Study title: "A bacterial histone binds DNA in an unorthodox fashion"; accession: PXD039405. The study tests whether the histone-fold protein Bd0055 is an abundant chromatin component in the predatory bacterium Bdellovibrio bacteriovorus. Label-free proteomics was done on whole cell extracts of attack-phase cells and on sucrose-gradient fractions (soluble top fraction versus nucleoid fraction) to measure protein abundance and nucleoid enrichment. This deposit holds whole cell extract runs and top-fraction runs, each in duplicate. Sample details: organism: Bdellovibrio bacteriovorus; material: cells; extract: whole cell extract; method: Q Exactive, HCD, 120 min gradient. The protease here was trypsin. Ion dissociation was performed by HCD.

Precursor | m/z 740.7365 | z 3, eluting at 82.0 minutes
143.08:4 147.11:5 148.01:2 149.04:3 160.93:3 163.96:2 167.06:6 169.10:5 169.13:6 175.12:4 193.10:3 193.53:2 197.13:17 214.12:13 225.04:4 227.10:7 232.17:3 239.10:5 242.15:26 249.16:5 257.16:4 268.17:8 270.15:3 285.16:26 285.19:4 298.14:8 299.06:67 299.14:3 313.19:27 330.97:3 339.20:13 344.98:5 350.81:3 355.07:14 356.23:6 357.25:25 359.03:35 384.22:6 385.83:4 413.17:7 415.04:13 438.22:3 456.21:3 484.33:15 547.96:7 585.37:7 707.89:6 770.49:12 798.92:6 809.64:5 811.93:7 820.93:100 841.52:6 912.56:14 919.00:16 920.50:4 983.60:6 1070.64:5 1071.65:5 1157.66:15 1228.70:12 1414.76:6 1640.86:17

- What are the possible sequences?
  AAVAAPVPEADASSAAAK(+57.02)TPVIR (prob. 90%)

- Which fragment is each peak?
  143.08  b2
169.10  internal AP
169.13  internal PV-CO
175.12  y1
197.13  internal PV
214.12  internal AAA
227.10  internal PE
242.15  b3
257.16  internal AK(+57.02)
268.17  internal APV
298.14  internal PEA
313.19  b4
339.20  internal VAAP
356.23  a5
384.22  b5
413.17  internal PEAD
484.33  y4
585.37  y5
707.89  y14++
770.49  y6
811.93  y16-H2O++
820.93  y16++
841.52  y7
912.56  y8
919.00  y18++
983.60  y9
1070.64  y10
1157.66  y11
1228.70  y12
1414.76  y14
1640.86  y16

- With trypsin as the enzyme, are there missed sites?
  No missed sites.

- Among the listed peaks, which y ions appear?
  y1, y4, y5, y6, y7, y8, y9, y10, y11, y12, y14, y16 and y18.

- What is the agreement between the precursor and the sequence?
  Using the theoretical m/z of 740.7376, one obtains an error of -1.5 ppm.

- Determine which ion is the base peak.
  m/z 820.93 = y16++; the last 16 residues (PEADASSAAAKTPVIR), charge 2+.